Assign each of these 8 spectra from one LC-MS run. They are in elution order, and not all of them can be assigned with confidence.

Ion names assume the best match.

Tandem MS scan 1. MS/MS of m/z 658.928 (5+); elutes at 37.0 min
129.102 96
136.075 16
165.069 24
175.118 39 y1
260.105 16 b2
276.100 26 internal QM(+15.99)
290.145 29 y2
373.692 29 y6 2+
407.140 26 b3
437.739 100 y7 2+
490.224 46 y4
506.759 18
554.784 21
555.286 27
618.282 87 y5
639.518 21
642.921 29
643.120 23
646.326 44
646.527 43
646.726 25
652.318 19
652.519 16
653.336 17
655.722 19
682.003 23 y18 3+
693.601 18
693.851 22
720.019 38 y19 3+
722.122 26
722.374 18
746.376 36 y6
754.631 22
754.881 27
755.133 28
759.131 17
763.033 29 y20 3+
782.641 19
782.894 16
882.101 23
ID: MQM(+15.99)LKLDKENAIDRAEQAEADKKQAEDR - 0.45; or M(+15.99)QMLKLDKENAIDRAEQAEADKKQAEDR - 0.45
These differ only in where the modification sits.

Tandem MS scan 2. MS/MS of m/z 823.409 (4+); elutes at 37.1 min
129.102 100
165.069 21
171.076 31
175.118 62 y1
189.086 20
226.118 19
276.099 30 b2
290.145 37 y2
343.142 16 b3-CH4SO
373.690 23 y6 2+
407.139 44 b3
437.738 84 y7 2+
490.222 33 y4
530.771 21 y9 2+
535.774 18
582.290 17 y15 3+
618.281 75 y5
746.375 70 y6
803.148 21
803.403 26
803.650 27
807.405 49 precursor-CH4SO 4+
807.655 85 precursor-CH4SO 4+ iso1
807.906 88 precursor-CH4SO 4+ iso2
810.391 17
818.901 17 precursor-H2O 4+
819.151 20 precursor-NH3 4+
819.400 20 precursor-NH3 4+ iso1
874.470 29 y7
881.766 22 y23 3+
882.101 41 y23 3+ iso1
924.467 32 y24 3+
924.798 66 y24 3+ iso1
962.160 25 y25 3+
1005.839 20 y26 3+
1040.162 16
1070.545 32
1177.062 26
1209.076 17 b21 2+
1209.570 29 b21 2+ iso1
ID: M(+15.99)QMLKLDKENAIDRAEQAEADKKQAEDR - 0.90

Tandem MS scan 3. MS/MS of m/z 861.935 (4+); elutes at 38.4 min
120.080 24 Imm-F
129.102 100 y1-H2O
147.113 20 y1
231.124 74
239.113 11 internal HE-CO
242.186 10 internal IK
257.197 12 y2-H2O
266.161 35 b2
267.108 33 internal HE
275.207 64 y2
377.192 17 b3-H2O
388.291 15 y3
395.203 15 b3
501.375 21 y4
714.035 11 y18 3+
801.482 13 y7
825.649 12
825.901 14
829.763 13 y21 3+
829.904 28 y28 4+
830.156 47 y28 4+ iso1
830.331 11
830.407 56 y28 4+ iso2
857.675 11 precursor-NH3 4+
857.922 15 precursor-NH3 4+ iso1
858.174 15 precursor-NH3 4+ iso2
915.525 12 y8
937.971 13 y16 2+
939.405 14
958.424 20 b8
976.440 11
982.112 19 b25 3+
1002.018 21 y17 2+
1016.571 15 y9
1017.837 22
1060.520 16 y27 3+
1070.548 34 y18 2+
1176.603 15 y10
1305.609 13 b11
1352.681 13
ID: KHEAFETDFTVHKDRVNDVC(+57.02)TNGQDLIKK - 0.99

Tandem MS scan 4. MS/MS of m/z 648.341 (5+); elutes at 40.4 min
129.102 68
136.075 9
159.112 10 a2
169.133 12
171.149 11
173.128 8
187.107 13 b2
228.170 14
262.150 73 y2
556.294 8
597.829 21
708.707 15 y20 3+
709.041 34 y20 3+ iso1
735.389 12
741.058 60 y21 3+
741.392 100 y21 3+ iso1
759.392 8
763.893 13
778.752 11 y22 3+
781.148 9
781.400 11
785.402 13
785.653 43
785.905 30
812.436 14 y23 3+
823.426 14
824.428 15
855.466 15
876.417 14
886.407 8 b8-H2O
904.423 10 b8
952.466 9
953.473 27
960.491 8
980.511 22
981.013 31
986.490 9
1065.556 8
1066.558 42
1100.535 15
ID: VSEETEKTLPSGSPRPGQLERPTSLALDSR - 0.60

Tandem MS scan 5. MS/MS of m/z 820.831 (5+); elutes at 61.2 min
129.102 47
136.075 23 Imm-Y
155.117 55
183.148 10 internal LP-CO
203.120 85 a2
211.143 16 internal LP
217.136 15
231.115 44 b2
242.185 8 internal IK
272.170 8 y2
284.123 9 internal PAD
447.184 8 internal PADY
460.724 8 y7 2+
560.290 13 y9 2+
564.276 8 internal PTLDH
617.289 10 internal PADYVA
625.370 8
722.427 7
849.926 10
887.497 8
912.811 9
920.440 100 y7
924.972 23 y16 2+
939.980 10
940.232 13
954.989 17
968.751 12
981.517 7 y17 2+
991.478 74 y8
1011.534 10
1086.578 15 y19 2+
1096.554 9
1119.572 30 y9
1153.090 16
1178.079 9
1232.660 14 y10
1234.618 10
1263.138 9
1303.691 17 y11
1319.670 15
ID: VMIGENVDEKHLPTLDHPIIPADYVAIKAPMFSWPR - 0.90

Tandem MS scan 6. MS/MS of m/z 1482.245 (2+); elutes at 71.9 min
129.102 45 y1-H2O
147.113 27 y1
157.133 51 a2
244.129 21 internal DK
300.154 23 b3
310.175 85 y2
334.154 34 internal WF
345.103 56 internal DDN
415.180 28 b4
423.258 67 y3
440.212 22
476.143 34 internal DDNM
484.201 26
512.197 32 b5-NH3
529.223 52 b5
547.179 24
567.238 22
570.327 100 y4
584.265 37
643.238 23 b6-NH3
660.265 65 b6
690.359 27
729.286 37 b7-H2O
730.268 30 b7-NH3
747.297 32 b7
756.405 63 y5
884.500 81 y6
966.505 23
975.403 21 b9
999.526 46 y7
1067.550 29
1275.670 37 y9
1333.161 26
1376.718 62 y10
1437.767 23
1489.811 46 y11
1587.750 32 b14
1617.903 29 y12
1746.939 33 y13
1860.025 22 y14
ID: AIDDNMSLDEIEKLTYIDKWFLYK - 0.99

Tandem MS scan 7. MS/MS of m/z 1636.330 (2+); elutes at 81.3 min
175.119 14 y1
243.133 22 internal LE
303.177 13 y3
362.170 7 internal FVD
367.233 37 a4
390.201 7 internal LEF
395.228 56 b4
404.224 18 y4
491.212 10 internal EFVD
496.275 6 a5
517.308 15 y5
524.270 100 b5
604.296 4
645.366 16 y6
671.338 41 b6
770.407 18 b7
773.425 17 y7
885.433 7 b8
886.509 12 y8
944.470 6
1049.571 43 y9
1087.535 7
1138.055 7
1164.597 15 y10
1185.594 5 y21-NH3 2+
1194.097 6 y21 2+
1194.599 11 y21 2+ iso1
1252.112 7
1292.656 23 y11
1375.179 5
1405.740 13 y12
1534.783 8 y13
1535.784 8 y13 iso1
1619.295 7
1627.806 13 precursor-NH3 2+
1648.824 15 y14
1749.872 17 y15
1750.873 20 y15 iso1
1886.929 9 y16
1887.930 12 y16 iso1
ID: (-17.03)-QGLLEFVDITATNHTNEIQDYLQQLTGAR - 0.99

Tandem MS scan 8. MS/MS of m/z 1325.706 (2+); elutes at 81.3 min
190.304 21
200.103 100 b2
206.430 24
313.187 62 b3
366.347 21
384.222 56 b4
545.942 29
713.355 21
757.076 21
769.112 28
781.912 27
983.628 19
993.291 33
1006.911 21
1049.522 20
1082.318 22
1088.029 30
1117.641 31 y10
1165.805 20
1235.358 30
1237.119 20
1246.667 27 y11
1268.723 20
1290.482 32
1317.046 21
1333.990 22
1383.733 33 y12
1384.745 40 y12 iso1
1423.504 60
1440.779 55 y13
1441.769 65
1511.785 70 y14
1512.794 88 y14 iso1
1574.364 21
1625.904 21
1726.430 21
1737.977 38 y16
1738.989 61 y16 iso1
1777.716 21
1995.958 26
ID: AQIAQVWDLIAGHEAQFGAELLLR at M+1 - 0.45; or AQIAQ(+0.98)VWDLIAGHEAQFGAELLLR - 0.45
The 1 Da shift has two readings: isotope or deamidation.

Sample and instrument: organism=Homo sapiens. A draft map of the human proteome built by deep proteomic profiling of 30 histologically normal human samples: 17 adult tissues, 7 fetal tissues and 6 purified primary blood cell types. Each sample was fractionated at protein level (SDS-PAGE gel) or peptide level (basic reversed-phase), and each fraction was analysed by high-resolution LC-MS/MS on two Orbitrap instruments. Sample conditions: clinical group: histologically normal; time: fetal; material: liver; extract: basic reversed-phase peptide fractionation; method: basic reversed-phase fractionation, LTQ Orbitrap Elite; fraction: 02. Digestion: trypsin. Fragmentation used: HCD.